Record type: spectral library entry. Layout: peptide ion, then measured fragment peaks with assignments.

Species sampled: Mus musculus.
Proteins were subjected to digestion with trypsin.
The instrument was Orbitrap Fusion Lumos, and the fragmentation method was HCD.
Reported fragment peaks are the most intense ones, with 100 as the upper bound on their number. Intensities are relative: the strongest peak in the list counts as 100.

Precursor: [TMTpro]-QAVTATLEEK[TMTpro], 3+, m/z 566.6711
102.055 3 "imm E"
110.071 4
143.118 2
145.097 7 "int(TA-CO)"
155.081 8 "int(TA-H2O)"
158.964 9
159.092 6
169.133 3
173.092 10 "int(TA)"
175.119 3
178.053 15
178.262 14
183.112 4 "int(VT-H2O)"
187.144 19 "int(TL-CO)"
194.648 2
195.077 5
197.129 3 "int(TL-H2O)"
201.124 2 "int(VT)"
210.025 3
213.087 4
215.139 16 "int(TL)"
226.164 3 "y1^2+"
228.135 2
230.170 11
231.098 3 "int(EE-CO)"
232.177 6
238.119 3
240.171 3
241.082 6 "int(EE-H2O)"
243.134 11 "int(LE)"
248.194 4
252.659 3
254.150 4
256.130 41 "int(TAT-H2O)"
259.093 2 "int(EE)"
268.166 2
274.141 5 "int(TAT)"
281.680 5 "y2-H2O^2+"
288.196 8
302.193 13
305.215 14 "cleaved tag"
323.225 4
337.196 2
340.170 3
341.218 3
343.712 36
344.184 2 "int(TLE)"
346.201 2 "y3-H2O^2+"
346.703 2
348.257 18
352.717 43
365.233 4
379.230 25
388.235 5
388.289 6
405.278 3 "a1"
415.757 2
416.746 2
418.301 2
420.242 2
420.750 4
429.755 19
433.273 37 "b1"
438.760 7
450.317 3
451.320 90 "y1"
472.299 9
476.316 3 "a2"
503.308 3
504.311 81 "b2"
504.354 3
554.337 2
562.352 15 "y2-H2O"
575.385 9 "a3"
580.363 78 "y2"
602.377 2
603.380 100 "b3"
660.402 3
673.385 3
686.417 27 "b4-H2O"
691.395 21 "y3-H2O"
704.427 40 "b4"
709.335 3
709.406 77 "y3"
725.415 3
747.470 2 "a5"
757.455 8 "b5-H2O"
775.464 27 "b5"
776.331 2
787.382 2
822.489 16 "y4"
832.484 6
848.521 2 "a6"
858.502 46 "b6-H2O"
876.513 27 "b6"
923.535 8 "y5"
971.590 2 "b7-H2O"
972.585 2
994.576 2 "y6"
995.586 2 "y6 iso1"
Estimated confidence: almost certain, 99%

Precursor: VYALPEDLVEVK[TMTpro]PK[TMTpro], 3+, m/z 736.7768
102.055 2 "imm E"
110.071 5
120.081 4
136.076 19 "imm Y"
157.133 3
158.964 6
175.119 2
178.256 8
178.266 8
185.165 2
199.107 6 "int(PE-CO)"
201.123 2 "int(DL-CO)"
207.113 2 "int(YA-CO)"
210.025 4
227.103 8 "int(PE)"
229.118 3 "int(DL)"
230.170 13
235.108 8 "int(YA)"
235.144 46 "a2"
263.122 2
263.126 2
263.139 100 "b2"
270.146 3
305.214 13 "cleaved tag"
323.225 8
328.187 2 "int(DLV)"
331.202 2
334.176 83 "b3"
342.130 30 "int(PED)"
348.191 3 "int(YAL)"
358.160 2 "int(EDL)"
388.288 16
418.299 3
419.266 3 "a4"
427.218 7
447.262 2 "b4"
451.320 18 "y1"
455.213 21 "int(LPED)"
461.305 5
476.317 4
490.841 15 "y3^2+"
507.273 2
526.288 6
530.363 7 "y2-H2O"
532.378 3 "int(VK[TMTpro])"
540.303 2
540.375 15 "y4^2+"
547.342 2
548.373 78 "y2"
554.283 8 "int(PEDLV)"
557.784 2
559.363 2
560.374 3
563.974 3
564.308 5
572.967 5
578.642 9
595.894 3 "y5-H2O^2+"
596.394 4
601.998 2
604.897 22 "y5^2+"
610.664 2
616.671 3
654.431 15 "y6^2+"
654.887 3
654.944 6
661.421 8 "int(EVK[TMTpro])"
683.323 7 "int(PEDLVE)"
686.890 4
710.975 9 "y7^2+"
760.488 5 "int(VEVK[TMTpro])"
768.485 7 "y8^2+"
768.988 7 "y8^2+ iso1"
782.394 3
790.433 2
823.549 2
824.000 2 "y9-H2O^2+"
824.549 4
833.007 4 "y9^2+"
833.510 4 "y9^2+ iso1"
845.953 3
859.445 3
873.578 2
881.533 32 "y10^2+"
919.481 2
980.677 9 "y3"
988.595 3
1051.657 2
1052.666 4
1079.742 4 "y4"
1151.736 3
1186.698 2
1208.778 6 "y5"
1214.695 13
1308.867 2
1378.839 2
1603.923 2
1604.934 4
1605.936 7
1795.856 2
Estimated confidence: almost certain, 99%

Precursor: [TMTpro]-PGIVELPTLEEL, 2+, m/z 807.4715
100.104 4
102.055 4 "imm E"
104.107 5
109.671 4
115.781 4
124.996 4
142.007 5
146.612 4
147.847 4
149.077 5
149.089 5
149.095 5
149.101 7
149.107 6
149.113 7
149.119 8
149.125 11
149.131 19
149.138 16
149.144 44
149.152 54
149.158 15
149.164 20
149.171 10
149.177 6
149.189 5
149.225 5
149.323 5
158.964 11
171.113 8
178.261 57
181.097 15
195.736 5
199.108 6
200.964 6
211.694 5
229.118 7
243.134 24 "y2-H2O"
246.181 7
294.182 17 "int(LPT-H2O)"
312.192 9 "int(LPT)"
327.203 14
336.224 12
379.496 6
441.234 12 "int(ELPT)"
457.288 7
459.291 10 "b2"
544.379 11 "a3"
572.373 39 "b3"
627.951 6
671.441 21 "b4"
800.485 100 "b5"
913.569 53 "b6"
1046.070 7
1061.471 9
1111.662 10 "b8"
1313.304 6
1332.689 8
Estimated confidence: almost certain, 99%

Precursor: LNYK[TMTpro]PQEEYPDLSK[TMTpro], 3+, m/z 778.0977
115.086 7
136.076 18 "imm Y"
175.119 6
178.255 14
178.265 19
185.092 5 "int(PD-CO)"
198.124 5 "int(PQ-CO)"
200.139 4 "a2"
201.124 4 "int(LS)"
209.092 3
210.025 3
211.107 3 "b2-NH3"
213.087 21 "int(PD)"
226.119 36 "int(PQ)"
228.134 23 "b2"
230.171 14
241.082 3 "int(EE-H2O)"
243.146 3
258.109 4 "int(QE)"
259.093 3 "int(EE)"
293.113 3 "int(EY)"
298.140 3
305.215 45 "cleaved tag"
323.226 5
326.171 7 "int(PDL)"
346.177 5
348.257 4
355.161 24 "int(PQE)"
376.150 3 "int(YPD)"
387.150 4 "int(QEE)"
387.289 4
388.288 62
391.197 5 "b3"
404.144 3 "int(EEY-H2O)"
405.316 3
417.219 6
422.155 3 "int(EEY)"
427.895 3
432.262 9 "y5^2+"
434.292 2 "y1-NH3"
451.320 35 "y1"
456.210 2
458.757 4
461.304 16
462.266 9
466.195 3
467.179 6
484.205 23 "int(PQEE)"
513.796 4 "y6^2+"
530.364 5 "int(K[TMTpro]P)"
537.350 4
538.353 45 "y2"
541.931 3
588.794 3
589.332 3 "b7^2+"
596.373 17 "int(YK[TMTpro])"
604.838 3
619.271 6
624.367 3
647.269 7 "int(PQEEY)"
650.438 3
651.438 39 "y3"
693.395 3
700.368 3
702.378 3
710.419 14 "int(NYK[TMTpro])"
721.385 4
735.385 3 "b9^2+"
738.410 12
745.876 18
765.458 3
766.465 24 "y4"
782.475 3
783.478 4
795.505 15 "a4"
806.471 3 "b4-NH3"
823.501 62 "b4"
845.503 3 "y5-H2O"
862.515 6
863.517 100 "y5"
867.484 3
916.510 4
941.551 3
986.567 3
1011.568 3
1026.580 11 "y6"
1071.512 5
1079.568 6
1098.680 3
1137.619 3 "y7-H2O"
1284.659 4 "y8"
1306.701 6 "b8"
1318.609 3
1334.630 7
1336.625 5
1394.648 3
1398.652 3
1400.675 5
1509.770 4 "y10"
1861.181 3
Estimated confidence: almost certain, 99%